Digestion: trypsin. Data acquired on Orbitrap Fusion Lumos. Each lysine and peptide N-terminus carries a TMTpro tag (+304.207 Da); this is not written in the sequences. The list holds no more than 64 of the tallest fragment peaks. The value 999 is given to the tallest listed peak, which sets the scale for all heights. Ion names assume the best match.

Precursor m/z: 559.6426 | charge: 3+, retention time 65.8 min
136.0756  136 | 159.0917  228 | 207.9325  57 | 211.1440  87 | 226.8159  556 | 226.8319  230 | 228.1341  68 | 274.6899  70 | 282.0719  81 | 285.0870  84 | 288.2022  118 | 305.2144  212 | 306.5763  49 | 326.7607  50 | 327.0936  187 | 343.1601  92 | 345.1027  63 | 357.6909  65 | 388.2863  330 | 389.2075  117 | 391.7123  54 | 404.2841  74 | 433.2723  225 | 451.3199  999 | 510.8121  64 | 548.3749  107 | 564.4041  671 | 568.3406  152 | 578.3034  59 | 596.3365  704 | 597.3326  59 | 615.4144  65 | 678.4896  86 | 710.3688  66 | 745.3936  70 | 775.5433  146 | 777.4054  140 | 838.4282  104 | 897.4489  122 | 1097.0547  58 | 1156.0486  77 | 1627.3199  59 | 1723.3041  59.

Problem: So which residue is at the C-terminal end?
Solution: Lysine [K].

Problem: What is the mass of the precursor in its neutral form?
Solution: In daltons, 1675.906, from (m/z − 1.00728) × 3.

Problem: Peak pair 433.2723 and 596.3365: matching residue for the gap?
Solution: Spacing 163.0642 -> tyrosine (Y), residue mass 163.0633.

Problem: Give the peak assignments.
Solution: {"y1 +K": 451.3199, "y2 +I": 564.4041, "b2 +GA": 433.2723, "b3 +Y": 596.3365, "b5 +WD": 897.4489, "a3": 568.3406, "imm Y": 136.0756, "imm W": 159.0917, "tag ion": 305.2144}

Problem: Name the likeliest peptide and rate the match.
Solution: {"GAYWDSEIK": "almost certain"}

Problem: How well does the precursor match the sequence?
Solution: Referenced to the computed m/z of 559.6428, the error is -0.4 ppm.

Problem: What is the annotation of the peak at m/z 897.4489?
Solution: The peak at m/z 897.4489 is b5: the first 5 residues (GAYWD), charge 1+.

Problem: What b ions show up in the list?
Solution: b2, b3 and b5.

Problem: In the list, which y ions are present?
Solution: y1 and y2.